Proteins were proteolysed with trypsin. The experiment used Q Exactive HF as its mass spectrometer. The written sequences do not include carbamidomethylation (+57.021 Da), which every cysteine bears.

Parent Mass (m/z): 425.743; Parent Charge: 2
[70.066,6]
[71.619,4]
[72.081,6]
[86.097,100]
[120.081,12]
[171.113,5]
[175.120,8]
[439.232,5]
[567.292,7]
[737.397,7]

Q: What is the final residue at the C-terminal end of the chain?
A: R, that is, arginine.

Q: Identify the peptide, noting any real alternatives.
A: LGLQTYR (prob. 99%)

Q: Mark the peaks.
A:
immonium L/I	86.097
b(2)	171.113
y(1)	175.120
y(3)	439.232
y(4)	567.292
y(6)	737.397

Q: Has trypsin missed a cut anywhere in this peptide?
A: Count: 0.

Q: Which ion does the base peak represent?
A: The peak at m/z 86.097 comes from immonium L/I, that is, the immonium ion of leucine or isoleucine.